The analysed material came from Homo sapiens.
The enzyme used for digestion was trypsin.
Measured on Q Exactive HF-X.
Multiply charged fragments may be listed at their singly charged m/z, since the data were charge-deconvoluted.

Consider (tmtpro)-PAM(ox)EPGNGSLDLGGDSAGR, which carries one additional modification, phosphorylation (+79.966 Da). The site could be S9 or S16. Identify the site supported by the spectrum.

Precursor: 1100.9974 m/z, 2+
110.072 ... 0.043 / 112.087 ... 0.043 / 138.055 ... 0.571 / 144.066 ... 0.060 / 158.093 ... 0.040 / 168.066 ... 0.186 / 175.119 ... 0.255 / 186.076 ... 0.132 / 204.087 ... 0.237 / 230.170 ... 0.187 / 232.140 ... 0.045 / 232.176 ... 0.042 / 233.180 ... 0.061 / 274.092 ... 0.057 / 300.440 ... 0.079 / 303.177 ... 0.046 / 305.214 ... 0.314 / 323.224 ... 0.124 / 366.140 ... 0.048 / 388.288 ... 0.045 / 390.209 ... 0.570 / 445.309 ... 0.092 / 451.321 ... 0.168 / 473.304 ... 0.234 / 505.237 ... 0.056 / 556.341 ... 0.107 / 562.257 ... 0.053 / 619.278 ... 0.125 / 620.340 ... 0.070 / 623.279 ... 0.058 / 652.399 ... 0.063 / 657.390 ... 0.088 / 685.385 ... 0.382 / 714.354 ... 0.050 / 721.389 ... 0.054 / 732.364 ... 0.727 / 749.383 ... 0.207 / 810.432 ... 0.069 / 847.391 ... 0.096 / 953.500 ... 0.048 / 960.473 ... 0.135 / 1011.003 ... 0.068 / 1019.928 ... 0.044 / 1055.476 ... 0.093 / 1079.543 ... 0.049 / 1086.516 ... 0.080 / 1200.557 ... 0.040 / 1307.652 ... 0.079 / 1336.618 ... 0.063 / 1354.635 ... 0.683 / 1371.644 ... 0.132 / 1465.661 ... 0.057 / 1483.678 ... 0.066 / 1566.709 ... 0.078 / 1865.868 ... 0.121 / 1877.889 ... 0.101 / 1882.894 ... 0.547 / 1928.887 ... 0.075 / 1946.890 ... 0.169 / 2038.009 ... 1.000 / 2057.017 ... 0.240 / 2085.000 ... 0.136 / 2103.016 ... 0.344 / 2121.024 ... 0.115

S9 carries the modification: (tmtpro)-PAM(ox)EPGNGS(ph)LDLGGDSAGR. A modification at S9 accounts for y4 at 390.209, y8 at 732.364 and y10 at 960.473, whereas one at S16 does not.

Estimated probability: 0.99
Marked peaks: 175.119 (y1) | 232.140 (y2) | 303.177 (y3) | 390.209 (y4) | 505.237 (y5) | 562.257 (y6) | 619.278 (y7) | 732.364 (y8) | 847.391 (y9) | 960.473 (y10) | 473.304 (b2) | 620.340 (b3) | 749.383 (b4) | 158.093 (y1-17) | 714.354 (y8-18) | 1086.516 (y12-98) | 1200.557 (y13-98) | 1354.635 (y15-98) | 1483.678 (y16-98) | 556.341 (b3-64) | 685.385 (b4-64) | 953.500 (b7-64) | 1371.644 (b11-98) | 1928.887 (b18-98) | 445.309 (a2) | 721.389 (a4) | 112.087 (immonium R-17) | 305.214 (tag ion)